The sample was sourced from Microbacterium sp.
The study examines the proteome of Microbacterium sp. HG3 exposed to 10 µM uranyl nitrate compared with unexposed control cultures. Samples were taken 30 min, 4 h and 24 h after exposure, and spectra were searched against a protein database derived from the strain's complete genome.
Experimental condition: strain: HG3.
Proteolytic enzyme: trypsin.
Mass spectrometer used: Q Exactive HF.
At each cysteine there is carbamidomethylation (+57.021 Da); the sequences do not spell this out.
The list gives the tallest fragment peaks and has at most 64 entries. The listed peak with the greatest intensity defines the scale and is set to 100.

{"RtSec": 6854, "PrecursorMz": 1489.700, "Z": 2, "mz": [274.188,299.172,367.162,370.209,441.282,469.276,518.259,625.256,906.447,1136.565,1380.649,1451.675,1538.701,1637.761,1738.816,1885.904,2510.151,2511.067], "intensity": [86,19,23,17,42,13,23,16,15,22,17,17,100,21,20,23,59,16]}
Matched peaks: 274.188: y2, 299.172: b4, 367.162: internal PGPD, 441.282: a6, 469.276: b6, 518.259: y4, 1136.565: y9, 1380.649: y11, 1451.675: y12, 1538.701: y13, 1637.761: y14, 1738.816: y15, 1885.904: y16, 2510.151: y22
Top hit: AVAGGLPGPDEEFTVSAEDTEQFIEDVR [0.90]
Mods: none | Formula: C129H196N32O49 | Intensity explained: 88% | Bond coverage: 11 of 27 | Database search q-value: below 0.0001 | Measured neutral mass: 2977.385 Da | Residues the ladder does not order: A1-G4, G5-L6, P7-E12, E18-D19, T20-I24, E25-D26, V27-R28